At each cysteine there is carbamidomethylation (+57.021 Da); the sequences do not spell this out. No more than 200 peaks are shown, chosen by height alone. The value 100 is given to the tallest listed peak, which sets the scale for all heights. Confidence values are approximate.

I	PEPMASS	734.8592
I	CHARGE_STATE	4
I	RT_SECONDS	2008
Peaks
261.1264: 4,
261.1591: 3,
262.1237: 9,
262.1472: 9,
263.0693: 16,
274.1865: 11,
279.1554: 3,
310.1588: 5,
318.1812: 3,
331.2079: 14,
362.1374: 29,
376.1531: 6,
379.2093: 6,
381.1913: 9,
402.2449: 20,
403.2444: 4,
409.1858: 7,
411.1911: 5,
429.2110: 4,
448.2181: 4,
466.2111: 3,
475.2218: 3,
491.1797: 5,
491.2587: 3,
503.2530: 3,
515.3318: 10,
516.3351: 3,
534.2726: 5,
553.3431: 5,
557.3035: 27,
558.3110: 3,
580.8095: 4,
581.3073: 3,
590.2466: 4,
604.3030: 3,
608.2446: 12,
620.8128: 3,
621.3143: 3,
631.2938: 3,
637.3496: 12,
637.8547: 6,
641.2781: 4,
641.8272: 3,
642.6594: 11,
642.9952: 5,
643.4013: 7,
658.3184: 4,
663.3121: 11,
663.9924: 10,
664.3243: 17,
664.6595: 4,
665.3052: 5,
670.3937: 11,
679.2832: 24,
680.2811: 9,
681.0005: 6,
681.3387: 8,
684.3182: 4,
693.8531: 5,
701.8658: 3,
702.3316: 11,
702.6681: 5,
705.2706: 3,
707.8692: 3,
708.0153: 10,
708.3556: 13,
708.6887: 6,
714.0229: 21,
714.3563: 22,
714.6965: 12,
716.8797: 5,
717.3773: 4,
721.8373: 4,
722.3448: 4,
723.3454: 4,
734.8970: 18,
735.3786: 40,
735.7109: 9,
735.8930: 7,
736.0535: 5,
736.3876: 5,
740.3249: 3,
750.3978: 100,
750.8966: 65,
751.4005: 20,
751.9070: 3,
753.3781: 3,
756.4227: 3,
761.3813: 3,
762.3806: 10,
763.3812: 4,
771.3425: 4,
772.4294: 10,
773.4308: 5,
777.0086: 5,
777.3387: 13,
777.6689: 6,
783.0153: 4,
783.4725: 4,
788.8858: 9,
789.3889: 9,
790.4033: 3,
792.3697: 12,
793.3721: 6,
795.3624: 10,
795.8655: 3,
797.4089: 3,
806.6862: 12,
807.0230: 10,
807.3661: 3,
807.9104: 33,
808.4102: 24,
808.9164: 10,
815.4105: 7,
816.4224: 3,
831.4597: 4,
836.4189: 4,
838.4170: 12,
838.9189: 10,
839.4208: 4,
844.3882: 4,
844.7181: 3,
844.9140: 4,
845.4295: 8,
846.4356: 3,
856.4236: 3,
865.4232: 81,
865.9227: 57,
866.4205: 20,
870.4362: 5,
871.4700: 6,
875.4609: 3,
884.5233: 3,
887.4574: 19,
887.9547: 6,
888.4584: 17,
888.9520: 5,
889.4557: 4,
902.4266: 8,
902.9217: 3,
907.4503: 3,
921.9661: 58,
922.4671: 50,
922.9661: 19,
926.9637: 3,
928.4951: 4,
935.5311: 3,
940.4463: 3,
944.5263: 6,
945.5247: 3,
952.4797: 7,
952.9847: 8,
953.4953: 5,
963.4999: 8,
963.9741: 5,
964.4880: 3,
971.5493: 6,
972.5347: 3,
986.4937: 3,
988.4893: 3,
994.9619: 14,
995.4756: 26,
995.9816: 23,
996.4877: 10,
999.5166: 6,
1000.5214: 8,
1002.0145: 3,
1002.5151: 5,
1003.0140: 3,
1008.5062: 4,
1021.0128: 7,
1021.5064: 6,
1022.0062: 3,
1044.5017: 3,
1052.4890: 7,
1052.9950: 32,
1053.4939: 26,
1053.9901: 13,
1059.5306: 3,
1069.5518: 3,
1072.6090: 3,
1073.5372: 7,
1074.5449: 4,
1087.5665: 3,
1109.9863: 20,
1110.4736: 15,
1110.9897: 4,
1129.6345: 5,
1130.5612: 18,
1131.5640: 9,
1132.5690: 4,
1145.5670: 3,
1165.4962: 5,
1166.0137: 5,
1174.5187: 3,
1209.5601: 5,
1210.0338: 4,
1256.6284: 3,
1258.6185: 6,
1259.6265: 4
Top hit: EK[+226.0776]FALLAQEQKPDCLFIACADSR
Estimated confidence: 40%
Also possible: none of these (60%)
What each peak is:
y18-NH3^2: 1052.9950
y18-NH3^2 isotope: 1053.4939
y6: 679.2832
y18-NH3^2 2nd isotope: 1053.9901
y18^3 isotope: 708.3556
y7: 792.3697
y5: 608.2446
b4: 702.3316
y18^3: 708.0153
y6 isotope: 680.2811
y2: 262.1472
y18-H2O^2: 1052.4890
b5: 815.4105
y18^3 2nd isotope: 708.6887
y7 isotope: 793.3721
b7: 999.5166
b4-H2O: 684.3182
y5-H2O: 590.2466
b6: 928.4951
y4: 448.2181
b3: 631.2938
b2-H2O: 466.2111
b7-H2O^2: 491.2587
b5-H2O: 797.4089
b9: 1256.6284
b17^3: 753.3781

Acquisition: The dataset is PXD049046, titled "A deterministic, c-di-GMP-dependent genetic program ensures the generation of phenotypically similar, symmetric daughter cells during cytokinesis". This sample is of Myxococcus xanthus origin. The sample: material: cells; treatment: biotin 100 µM and cephalexin 35 µg/ml; time: 4 h; medium: 1% CTT liquid medium; extract: streptavidin enrichment of biotinylated proteins, on-bead tryptic digest. Proteins were subjected to digestion with trypsin. Precursors were fragmented using HCD; instrument: Orbitrap Exploris 480.